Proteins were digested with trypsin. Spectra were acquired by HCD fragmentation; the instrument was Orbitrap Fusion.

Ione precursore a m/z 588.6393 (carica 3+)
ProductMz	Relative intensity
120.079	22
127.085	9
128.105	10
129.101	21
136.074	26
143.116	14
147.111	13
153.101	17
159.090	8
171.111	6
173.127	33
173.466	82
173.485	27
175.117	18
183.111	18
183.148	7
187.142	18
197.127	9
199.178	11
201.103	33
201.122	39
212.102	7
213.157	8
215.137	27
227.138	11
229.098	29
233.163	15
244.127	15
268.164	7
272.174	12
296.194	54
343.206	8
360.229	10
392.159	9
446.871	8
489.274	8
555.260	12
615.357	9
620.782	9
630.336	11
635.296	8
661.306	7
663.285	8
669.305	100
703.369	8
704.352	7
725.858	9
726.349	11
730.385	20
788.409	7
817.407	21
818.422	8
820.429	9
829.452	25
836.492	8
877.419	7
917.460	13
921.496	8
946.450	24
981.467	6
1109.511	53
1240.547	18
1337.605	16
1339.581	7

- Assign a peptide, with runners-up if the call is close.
  * VTLLPMYENDVEGKR [99%]

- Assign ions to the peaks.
  m/z 175.117: y1 +R
m/z 360.229: y3 +GK
m/z 489.274: y4 +E
m/z 703.369: y6 +DV
m/z 817.407: y7 +N
m/z 946.450: y8 +E
m/z 1109.511: y9 +Y
m/z 555.260: y9++
m/z 1240.547: y10 +M
m/z 620.782: y10++
m/z 1337.605: y11 +P
m/z 669.305: y11++
m/z 201.122: b2 +VT
m/z 343.206: y3-NH3
m/z 183.111: b2-H2O
m/z 296.194: b3-H2O
m/z 173.127: a2
m/z 187.142: int(TL-CO)
m/z 197.127: int(TL-H2O)
m/z 201.103: int(PM-CO)
m/z 215.137: int(TL)
m/z 229.098: int(PM)
m/z 392.159: int(PMY)
m/z 136.074: immonium Y